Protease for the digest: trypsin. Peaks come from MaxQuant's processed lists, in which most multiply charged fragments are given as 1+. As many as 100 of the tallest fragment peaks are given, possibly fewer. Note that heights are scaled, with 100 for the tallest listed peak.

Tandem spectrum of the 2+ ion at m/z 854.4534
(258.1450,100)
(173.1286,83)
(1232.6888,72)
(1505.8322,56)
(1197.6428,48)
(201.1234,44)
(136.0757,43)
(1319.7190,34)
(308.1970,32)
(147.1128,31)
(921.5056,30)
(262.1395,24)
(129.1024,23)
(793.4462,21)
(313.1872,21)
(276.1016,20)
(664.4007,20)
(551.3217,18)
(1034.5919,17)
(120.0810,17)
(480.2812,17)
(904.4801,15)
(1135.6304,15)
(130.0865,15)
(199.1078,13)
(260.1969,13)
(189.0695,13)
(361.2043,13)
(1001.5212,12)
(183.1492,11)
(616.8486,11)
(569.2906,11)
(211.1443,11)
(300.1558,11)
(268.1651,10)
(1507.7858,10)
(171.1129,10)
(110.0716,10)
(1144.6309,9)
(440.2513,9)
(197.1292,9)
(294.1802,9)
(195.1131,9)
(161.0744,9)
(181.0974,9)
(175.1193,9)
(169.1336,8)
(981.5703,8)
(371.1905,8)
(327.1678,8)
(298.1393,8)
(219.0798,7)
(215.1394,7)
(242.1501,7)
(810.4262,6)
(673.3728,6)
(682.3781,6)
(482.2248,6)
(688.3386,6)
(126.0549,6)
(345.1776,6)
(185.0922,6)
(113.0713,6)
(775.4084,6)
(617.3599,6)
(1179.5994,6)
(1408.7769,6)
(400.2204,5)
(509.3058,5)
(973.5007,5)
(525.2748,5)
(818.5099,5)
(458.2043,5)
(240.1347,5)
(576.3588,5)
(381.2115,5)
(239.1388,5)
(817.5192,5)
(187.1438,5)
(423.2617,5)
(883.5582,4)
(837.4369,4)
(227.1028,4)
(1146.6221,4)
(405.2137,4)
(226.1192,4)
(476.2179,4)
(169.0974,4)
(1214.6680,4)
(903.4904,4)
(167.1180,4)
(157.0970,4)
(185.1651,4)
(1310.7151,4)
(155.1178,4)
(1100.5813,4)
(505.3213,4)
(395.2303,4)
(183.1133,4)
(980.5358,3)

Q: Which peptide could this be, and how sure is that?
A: SLGMSPTIQELAGYLK 0.99

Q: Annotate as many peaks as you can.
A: 147.1128: y1+ | 260.1969: y2+ | 423.2617: y3+ | 480.2812: y4+ | 551.3217: y5+ | 664.4007: y6+ | 793.4462: y7+ | 921.5056: y8+ | 1034.5919: y9+ | 1135.6304: y10+ | 1232.6888: y11+ | 616.8486: y11++ | 1319.7190: y12+ | 1507.7858: y14+ | 201.1234: b2+ | 258.1450: b3+ | 476.2179: b5+ | 129.1024: y1-H2O+ | 130.0865: y1-NH3+ | 903.4904: y8-H2O+ | 904.4801: y8-NH3+ | 1214.6680: y11-H2O+ | 183.1133: b2-H2O+ | 240.1347: b3-H2O+ | 458.2043: b5-H2O+ | 173.1286: a2+ | 157.0970: internal-SP-CO | 161.0744: internal-GM-CO | 171.1129: internal-LG | 181.0974: internal-PT-H2O | 185.0922: internal-SP | 187.1438: internal-TI-CO | 189.0695: internal-GM | 197.1292: internal-TI-H2O | 199.1078: internal-PT | 215.1394: internal-TI | 219.0798: internal-MS | 242.1501: internal-IQ | 276.1016: internal-GMS | 371.1905: internal-IQE | 405.2137: internal-LAGY | 440.2513: internal-PTIQ | 569.2906: internal-PTIQE | 682.3781: internal-PTIQEL | 136.0757: immonium Y

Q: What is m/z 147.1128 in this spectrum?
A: At m/z 147.1128 the ion is y1+, which denotes the last residue (K), charge 1+.

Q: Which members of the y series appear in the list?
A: y1, y2, y3, y4, y5, y6, y7, y8, y9, y10, y11, y12 and y14.

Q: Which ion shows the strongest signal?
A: What appears at m/z 258.1450 is b3+, namely the first 3 residues (SLG), charge 1+.

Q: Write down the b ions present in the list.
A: b2, b3 and b5.